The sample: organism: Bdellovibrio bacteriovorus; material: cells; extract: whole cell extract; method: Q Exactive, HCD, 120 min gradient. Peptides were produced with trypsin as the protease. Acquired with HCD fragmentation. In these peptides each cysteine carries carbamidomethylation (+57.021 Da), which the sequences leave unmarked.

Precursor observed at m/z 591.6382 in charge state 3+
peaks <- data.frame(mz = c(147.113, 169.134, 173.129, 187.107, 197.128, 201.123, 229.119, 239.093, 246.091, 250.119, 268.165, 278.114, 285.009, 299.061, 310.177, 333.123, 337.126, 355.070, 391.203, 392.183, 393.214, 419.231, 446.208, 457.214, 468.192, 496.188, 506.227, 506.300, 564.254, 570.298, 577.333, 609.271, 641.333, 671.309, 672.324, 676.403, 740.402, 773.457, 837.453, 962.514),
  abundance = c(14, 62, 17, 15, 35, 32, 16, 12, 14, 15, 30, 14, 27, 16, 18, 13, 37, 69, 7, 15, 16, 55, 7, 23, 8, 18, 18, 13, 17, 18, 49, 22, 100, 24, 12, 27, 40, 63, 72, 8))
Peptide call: ISMNYLDVPVALM(ox)YK 99%
Chemical formula: C81H129N17O23S2 | Intensity explained: 62% | Cleavages seen: 10 of 14 | Species: Bdellovibrio bacteriovorus | Residues the ladder does not order: I1-S2, M3-N4, L6-V8
Assignments: y(1)+ 147.113 | a(2)+ 173.129 | b(2)+ 201.123 | internal PVA 268.165 | y(2)+ 310.177 | internal SMN 333.123 | internal YLD 392.183 | y(3)-CH4SO+ 393.214 | y(7)++ 419.231 | b(4)+ 446.208 | y(3)+ 457.214 | internal SMNY 496.188 | internal NYLD 506.227 | y(4)-CH4SO+ 506.300 | y(4)+ 570.298 | y(5)-CH4SO+ 577.333 | b(5)+ 609.271 | y(5)+ 641.333 | y(6)-CH4SO+ 676.403 | y(6)+ 740.402 | y(7)-CH4SO+ 773.457 | y(7)+ 837.453